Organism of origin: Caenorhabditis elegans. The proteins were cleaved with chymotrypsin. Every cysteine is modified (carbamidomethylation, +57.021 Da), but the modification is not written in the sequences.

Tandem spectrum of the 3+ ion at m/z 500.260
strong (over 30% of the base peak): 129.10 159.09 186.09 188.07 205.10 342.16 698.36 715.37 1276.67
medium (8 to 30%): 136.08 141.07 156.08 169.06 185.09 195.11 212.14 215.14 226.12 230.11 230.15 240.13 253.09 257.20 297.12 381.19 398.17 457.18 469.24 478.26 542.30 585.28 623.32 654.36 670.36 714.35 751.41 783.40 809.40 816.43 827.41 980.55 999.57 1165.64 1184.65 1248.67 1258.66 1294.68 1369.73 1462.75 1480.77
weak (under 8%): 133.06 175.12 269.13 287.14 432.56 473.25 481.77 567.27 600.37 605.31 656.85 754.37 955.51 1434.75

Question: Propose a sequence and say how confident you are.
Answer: EGQTKKELKDHW, probability 99%

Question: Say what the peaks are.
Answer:
immonium W	159.09
y1	205.10
y5	698.36
y2	342.16
b11-H2O	1276.67
b3-H2O	297.12
b2-H2O	169.06
y4	585.28
b11	1294.68
y9	1184.65
y3	457.18
internal KDH	381.19
b4-H2O	398.17
b7-H2O	783.40
b6-H2O	654.36
y7^2	478.26
y6-H2O	809.40
y11	1369.73
y6	827.41
y8^2	542.30
y7	955.51
a3	287.14
y4-H2O	567.27
y10^2	656.85